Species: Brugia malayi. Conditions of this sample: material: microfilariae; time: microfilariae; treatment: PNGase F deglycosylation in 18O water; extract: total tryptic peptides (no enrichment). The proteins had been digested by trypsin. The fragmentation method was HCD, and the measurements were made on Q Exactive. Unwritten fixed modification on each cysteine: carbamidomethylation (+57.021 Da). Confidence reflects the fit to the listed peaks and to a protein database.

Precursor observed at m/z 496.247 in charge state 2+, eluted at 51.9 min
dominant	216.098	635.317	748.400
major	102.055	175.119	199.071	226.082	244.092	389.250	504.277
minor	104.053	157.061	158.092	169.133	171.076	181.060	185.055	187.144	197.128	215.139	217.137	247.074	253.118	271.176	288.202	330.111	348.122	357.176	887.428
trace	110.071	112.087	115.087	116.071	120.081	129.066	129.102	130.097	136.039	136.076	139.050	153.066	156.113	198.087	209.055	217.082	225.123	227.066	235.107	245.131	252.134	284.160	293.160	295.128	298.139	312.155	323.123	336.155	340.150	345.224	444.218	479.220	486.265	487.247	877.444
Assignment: NELMDTIR
Confidence: 0.99
Mods: none
Chemical formula: C40H70N12O15S
Calculated monoisotopic mass: 990.4804 Da
Backbone bonds with an ion: 7 of 7
From protein: Bm10631 (17DIII, Q71TT6)
Neutral mass: 990.479 Da
Peak identities: 102.055 E immonium | 104.053 M immonium | 112.087 R-NH3 immonium | 158.092 y1-NH3 | 175.119 y1 | 187.144 int(TI-CO) | 197.128 int(TI-H2O) | 199.071 int(DT-H2O) | 215.139 int(TI) | 216.098 a2 | 217.082 int(DT) | 217.137 int(LM-CO) | 226.082 b2-H2O | 227.066 b2-NH3 | 244.092 b2 | 245.131 int(LM) | 247.074 int(MD) | 271.176 y2-NH3 | 288.202 y2 | 330.111 int(MDT-H2O) | 340.150 b3-NH3 | 348.122 int(MDT) | 357.176 b3 | 389.250 y3 | 486.265 y4-H2O | 504.277 y4 | 635.317 y5 | 748.400 y6 | 877.444 y7